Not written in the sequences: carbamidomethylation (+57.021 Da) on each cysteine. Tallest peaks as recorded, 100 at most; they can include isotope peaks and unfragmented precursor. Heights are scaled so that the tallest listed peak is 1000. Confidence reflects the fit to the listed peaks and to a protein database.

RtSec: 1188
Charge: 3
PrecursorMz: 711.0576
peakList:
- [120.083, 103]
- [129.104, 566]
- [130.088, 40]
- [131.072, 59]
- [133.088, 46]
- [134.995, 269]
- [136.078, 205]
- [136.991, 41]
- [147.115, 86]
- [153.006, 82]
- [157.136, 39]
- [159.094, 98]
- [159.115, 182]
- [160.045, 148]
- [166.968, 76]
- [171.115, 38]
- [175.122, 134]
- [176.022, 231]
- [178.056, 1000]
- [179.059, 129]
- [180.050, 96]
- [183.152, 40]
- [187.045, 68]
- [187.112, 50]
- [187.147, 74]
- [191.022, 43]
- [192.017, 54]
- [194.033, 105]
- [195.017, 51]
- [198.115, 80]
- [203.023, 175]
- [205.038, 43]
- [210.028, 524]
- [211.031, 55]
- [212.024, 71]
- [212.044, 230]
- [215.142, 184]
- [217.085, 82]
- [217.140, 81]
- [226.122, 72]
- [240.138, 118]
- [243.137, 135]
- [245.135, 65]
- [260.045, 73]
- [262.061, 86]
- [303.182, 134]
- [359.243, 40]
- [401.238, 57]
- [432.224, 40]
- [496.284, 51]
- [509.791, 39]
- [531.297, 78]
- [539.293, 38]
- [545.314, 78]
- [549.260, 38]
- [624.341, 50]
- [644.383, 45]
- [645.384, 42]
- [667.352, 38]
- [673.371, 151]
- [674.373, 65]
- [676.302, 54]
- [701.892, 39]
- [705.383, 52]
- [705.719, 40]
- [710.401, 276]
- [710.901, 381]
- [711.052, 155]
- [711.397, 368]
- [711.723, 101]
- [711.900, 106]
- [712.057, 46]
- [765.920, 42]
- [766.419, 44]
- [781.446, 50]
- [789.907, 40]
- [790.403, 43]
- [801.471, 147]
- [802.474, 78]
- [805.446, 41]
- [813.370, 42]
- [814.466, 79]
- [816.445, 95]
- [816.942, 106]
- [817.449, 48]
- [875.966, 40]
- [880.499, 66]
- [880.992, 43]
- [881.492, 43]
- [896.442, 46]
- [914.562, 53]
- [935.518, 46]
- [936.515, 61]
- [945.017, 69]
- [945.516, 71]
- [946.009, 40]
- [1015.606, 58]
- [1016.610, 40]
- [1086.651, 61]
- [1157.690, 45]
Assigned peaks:
175.12  y1+
303.18  y2+
432.22  y3+
545.31  y4+
673.37  y5+
801.47  y6+
401.24  y6++
914.56  y7+
1015.61  y8+
1086.65  y9+
1157.69  y10+
765.92  y13++
816.45  y14++
880.50  y15++
945.02  y16++
243.14  b2+
936.52  y16-NH3++
215.14  a2+
711.05  prec+++
674.37  y5+ iso1
766.42  y13++ iso1
802.47  y6+ iso1
816.94  y14++ iso1
817.45  y14++ iso2
945.52  y16++ iso1
946.01  y16++ iso2
1016.61  y8+ iso1
ID: LEEKTNQMAATIKQLEQR - probable, 90%
Molecular formula: C89H155N27O31S | Intensity explained: 22% | Observed mass: 2130.151 Da | Order taken from the database: L1-E2, N6-M8

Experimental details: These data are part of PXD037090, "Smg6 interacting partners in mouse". Taxon: Mus musculus. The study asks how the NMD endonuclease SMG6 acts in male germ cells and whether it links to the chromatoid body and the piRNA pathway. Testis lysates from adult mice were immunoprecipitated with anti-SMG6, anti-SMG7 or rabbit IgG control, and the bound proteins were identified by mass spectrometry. Adult mouse testis lysate in nondenaturing buffer; IP with anti-SMG6, anti-SMG7 or rabbit IgG on Dynabeads Protein G; washed; nanoLC (C18, 30 min gradient) Orbitrap MS with HCD data-dependent acquisition. The sample: material: testis lysate; treatment: immunoprecipitation with anti-SMG7. Digestion: trypsin. MS instrument: LTQ Orbitrap Elite | fragmentation: HCD.